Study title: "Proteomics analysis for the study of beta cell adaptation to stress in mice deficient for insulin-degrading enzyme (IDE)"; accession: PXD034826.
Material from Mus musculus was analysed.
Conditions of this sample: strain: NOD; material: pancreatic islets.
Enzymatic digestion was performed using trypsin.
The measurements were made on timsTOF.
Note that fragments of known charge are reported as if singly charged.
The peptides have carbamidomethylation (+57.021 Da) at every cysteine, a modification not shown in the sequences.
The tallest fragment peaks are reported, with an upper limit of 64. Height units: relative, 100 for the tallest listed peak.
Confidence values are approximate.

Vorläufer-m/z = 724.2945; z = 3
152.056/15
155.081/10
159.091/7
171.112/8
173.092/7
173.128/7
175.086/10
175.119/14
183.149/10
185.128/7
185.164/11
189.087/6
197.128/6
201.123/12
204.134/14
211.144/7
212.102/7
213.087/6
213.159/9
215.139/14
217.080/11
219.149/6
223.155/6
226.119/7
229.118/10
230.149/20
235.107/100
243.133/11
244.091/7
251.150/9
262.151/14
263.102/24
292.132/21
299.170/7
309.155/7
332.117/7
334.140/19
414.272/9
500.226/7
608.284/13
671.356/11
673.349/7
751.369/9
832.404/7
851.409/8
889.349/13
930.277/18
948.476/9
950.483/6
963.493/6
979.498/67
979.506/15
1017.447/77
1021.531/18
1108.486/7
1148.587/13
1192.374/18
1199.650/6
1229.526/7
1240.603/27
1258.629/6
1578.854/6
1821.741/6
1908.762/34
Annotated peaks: 204.134 [y2], 235.107 [a2], 263.102 [b2], 309.155 [internal PPN], 414.272 [y4], 671.356 [y6], 979.506 [y9], 1192.374 [b10], 1229.526 [y11], 1821.741 [y16], 1908.762 [y17]
Putative peptide: DFSEDQGYPDPPNPCPLGK and a calcium ion in place of two protons (+37.947 Da), position not fixed by the fragments - low
Neutral mass: 2169.862 Da